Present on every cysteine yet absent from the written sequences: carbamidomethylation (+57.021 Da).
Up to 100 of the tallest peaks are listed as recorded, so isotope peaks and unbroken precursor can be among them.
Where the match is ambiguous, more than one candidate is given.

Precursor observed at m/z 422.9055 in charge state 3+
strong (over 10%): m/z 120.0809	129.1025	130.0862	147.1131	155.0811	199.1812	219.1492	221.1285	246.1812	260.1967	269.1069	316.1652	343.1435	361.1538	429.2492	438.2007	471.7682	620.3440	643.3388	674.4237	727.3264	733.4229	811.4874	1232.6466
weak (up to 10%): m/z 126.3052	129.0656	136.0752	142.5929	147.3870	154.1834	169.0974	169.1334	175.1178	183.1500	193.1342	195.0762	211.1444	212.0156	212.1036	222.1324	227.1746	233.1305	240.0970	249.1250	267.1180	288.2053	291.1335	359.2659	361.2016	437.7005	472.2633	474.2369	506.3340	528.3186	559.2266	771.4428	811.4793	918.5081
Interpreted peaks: 120.0809 immonium F, 129.1025 y_1-H2O, 130.0862 y_1-NH3, 147.1131 y_1, 195.0762 b_2-NH3, 212.1036 b_2, 246.1812 y_2, 316.1652 internal PAF, 359.2659 y_3, 429.2492 internal PAFI, 471.7682 y_8++, 506.3340 y_4, 528.3186 internal PAFIV, 674.4237 y_6, 811.4793 y_7
Ranking:
1. NPLMHPAFIVK | 99%
PTMs: none
Formula: C60H95N15O13S
Monoisotopic mass: 1265.6954 Da
Error: -0.6 ppm
Explained intensity: 38%
Bonds covered: 8 of 10
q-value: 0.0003
Protein match: Acyl-CoA dehydrogenase family member 9, mitochondrial (LOC113505582, A0A7E5WTM1)
Precursor neutral mass: 1265.695 Da
Order not shown by the fragments: N1-P2, P6-A7

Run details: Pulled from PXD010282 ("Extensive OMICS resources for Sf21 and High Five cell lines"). The study covers Spodoptera frugiperda and Trichoplusia ni. Conditions of this sample: strain: High Five; material: cells; extract: tryptic peptides, high pH reversed-phase prefractionated; method: MaxQuant Andromeda peak list, HCD FTMS. Cleaved with trypsin. Multiply charged fragments may be listed at their singly charged m/z, since the data were charge-deconvoluted.